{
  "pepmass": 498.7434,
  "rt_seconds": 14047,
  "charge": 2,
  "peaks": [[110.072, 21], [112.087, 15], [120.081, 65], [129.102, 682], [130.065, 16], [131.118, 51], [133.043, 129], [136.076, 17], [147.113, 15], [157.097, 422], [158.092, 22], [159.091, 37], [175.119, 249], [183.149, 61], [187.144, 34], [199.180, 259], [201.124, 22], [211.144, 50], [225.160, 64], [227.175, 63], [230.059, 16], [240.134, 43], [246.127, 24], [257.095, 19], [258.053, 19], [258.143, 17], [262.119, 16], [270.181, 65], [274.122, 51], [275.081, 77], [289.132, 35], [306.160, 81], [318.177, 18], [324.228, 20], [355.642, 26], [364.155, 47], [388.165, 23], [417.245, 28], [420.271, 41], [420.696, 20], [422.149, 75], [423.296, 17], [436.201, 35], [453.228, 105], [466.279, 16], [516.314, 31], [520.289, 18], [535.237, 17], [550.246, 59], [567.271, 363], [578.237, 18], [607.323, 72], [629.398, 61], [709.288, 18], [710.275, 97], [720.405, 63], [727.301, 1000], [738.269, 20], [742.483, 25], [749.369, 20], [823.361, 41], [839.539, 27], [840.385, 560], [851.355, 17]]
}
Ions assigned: 175.12 -> y1 | 306.16 -> y2 | 453.23 -> y3 | 567.27 -> y4 | 727.30 -> y5 | 364.16 -> y5^2 | 840.39 -> y6 | 420.70 -> y6^2 | 157.10 -> b1 | 270.18 -> b2 | 158.09 -> y1-17 | 289.13 -> y2-17 | 436.20 -> y3-17 | 550.25 -> y4-17 | 710.28 -> y5-17 | 355.64 -> y5-17^2 | 823.36 -> y6-17 | 129.10 -> a1 | 246.13 -> internal LC(+57.02)-28 | 262.12 -> internal NF | 274.12 -> internal LC(+57.02) | 275.08 -> internal C(+57.02)N | 388.17 -> internal LC(+57.02)N | 422.15 -> internal C(+57.02)NF | 535.24 -> internal LC(+57.02)NF | 112.09 -> R-17 immonium | 120.08 -> F immonium | 133.04 -> C(cam) immonium
First choice: (+43.01)-LLC(+57.02)NFMR
Chance of being right: 99%
Molecular formula: C42H69N13O11S2 | Precursor mass error: +4.2 ppm | Matched intensity: 76% | Bond coverage: 6 of 6 | Organism: Homo sapiens

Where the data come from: Species: Homo sapiens. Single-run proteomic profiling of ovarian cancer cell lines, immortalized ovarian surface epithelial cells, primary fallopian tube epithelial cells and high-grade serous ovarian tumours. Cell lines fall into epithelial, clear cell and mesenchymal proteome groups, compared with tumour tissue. Recorded for this sample: material: cell line; strain: SNU119. For digestion, trypsin was used. Fragmentation by HCD.